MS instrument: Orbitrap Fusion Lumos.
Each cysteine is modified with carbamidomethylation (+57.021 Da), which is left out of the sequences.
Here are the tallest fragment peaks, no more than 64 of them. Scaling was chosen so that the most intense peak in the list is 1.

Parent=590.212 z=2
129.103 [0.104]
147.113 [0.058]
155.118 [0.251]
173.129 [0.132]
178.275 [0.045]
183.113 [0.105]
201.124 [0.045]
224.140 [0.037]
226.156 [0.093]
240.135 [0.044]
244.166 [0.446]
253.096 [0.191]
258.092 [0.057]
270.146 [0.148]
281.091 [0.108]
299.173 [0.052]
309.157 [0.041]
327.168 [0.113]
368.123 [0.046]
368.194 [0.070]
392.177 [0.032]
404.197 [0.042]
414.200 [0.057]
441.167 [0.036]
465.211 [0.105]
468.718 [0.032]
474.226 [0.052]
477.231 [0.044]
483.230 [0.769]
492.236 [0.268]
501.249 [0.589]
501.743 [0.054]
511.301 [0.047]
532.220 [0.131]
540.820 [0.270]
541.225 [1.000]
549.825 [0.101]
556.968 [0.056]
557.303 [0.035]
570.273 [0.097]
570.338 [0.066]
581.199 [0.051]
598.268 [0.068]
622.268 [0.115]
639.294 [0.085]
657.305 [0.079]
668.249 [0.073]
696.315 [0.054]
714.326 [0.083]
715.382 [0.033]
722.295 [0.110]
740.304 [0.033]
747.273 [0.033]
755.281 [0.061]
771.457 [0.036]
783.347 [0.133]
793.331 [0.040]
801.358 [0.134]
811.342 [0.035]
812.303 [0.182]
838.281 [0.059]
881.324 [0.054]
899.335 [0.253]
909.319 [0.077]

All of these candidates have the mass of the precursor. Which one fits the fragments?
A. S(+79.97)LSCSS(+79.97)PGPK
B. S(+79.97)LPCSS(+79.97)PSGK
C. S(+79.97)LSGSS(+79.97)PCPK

Candidate C.

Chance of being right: 0.98
Identified fragments: y1 (147.113); y2 (244.166); y3 (404.197); y4 (501.249); y5 (668.249); y6 (755.281); y7 (812.303); y8 (899.335); b2 (281.091); b3 (368.123); y1-H2O (129.103); y2-H2O (226.156); y5-H3PO4 (570.273); y6-H3PO4 (657.305); y7-H3PO4 (714.326); y8-H3PO4 (801.358); y8-H2O (881.324); y8-H2O^2+ (441.167); b2-H3PO4 (183.113); b3-H3PO4 (270.146); b4-H3PO4 (327.168); b5-H3PO4 (414.200); b8-H3PO4 (838.281); a2 (253.096); p-H3PO4^2+ (541.225); int. LS-CO (173.129); int. LS (201.124); int. PC (258.092)